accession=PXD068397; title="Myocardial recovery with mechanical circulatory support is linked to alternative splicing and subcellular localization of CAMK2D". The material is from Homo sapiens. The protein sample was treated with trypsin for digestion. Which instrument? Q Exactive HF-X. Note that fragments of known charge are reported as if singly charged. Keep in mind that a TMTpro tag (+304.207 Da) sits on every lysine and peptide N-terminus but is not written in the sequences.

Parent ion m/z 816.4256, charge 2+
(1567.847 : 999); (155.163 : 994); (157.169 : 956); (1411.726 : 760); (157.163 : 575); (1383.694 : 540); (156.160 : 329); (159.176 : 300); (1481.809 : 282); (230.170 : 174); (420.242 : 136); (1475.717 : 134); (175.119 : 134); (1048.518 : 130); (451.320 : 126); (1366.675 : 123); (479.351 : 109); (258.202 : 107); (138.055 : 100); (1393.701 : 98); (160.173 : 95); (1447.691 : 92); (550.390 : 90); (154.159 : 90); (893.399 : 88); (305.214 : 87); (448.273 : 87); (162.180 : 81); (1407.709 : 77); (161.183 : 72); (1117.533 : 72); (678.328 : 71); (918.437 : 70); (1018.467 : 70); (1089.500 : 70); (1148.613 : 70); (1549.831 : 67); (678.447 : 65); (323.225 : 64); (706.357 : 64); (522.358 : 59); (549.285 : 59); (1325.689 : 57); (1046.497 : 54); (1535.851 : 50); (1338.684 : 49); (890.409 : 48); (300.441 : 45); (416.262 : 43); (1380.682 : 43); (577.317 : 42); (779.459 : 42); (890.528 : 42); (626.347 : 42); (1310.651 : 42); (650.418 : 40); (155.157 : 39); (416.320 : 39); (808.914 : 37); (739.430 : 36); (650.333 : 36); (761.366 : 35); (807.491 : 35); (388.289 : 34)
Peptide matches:
- DEM[+15.9949]EEVQK (prob. 0.85)
Formula: C56[13C]14H116N12[15N]4O25S | Error: -0.2 ppm | Cleavages seen: 5 of 7 | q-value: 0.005 | Organism: Homo sapiens | Precursor neutral mass: 1630.837 Da | Residues the ladder does not order: M3-E4, V6-Q7
Fragment annotation: whole tag = 305.214 | b1 = 420.242 | y1 = 451.320 | b2 = 549.285 | y3 = 678.447 | b4-CH4SO = 761.366 | y4 = 807.491 | b5-CH4SO = 890.409 | b7-CH4SO = 1117.533 | y7-CH4SO = 1148.613